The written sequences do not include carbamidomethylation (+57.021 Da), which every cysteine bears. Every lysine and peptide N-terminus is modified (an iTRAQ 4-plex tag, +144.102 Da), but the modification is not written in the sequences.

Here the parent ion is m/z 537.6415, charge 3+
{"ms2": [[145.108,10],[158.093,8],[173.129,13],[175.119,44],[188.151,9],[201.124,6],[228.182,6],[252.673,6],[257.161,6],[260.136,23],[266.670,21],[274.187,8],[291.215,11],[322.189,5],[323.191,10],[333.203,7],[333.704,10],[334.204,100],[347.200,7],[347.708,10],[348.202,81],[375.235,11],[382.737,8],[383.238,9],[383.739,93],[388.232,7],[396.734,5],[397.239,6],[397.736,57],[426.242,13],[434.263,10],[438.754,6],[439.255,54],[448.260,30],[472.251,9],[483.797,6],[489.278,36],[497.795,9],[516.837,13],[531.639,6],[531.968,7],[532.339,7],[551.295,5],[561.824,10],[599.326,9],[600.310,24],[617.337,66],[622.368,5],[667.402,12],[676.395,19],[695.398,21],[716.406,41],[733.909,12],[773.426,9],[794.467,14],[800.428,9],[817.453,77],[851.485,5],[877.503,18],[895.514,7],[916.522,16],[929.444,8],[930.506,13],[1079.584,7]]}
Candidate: DKYVTVQNTVR, 0.99
Precursor error: -0.3 ppm
Explained intensity: 66%
Backbone bonds with an ion: 10 of 10
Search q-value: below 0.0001
Order not fixed by the main ion series: none
Ion assignments: whole tag = 145.108 | y1-NH3 = 158.093 | internal VT-CO = 173.129 | y1 = 175.119 | internal VT = 201.124 | y2-NH3 = 257.161 | b1 = 260.136 | b2++ = 266.670 | y2 = 274.187 | b3++ = 348.202 | y3 = 375.235 | b4++ = 397.736 | b5-H2O++ = 439.255 | b5++ = 448.260 | y4-NH3 = 472.251 | y4 = 489.278 | b6++ = 497.795 | precursor-H2O+++ = 531.639 | precursor-NH3+++ = 531.968 | b2 = 532.339 | b7++ = 561.824 | y5-H2O = 599.326 | y5-NH3 = 600.310 | y5 = 617.337 | a3 = 667.402 | y10++ = 676.395 | b3 = 695.398 | y6 = 716.406 | b4 = 794.467 | y7-NH3 = 800.428 | y7 = 817.453 | b5-H2O = 877.503 | b5 = 895.514 | y8 = 916.522 | y9 = 1079.584

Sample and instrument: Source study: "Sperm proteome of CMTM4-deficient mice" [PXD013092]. Material from Mus musculus was analysed. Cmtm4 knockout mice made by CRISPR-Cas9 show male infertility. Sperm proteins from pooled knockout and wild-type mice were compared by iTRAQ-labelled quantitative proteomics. The sample: material: sperm; itraq mix: Cmtm4 knockout and wild type. The peptides come from proteins digested with trypsin. Measurements were performed with Q Exactive as the instrument.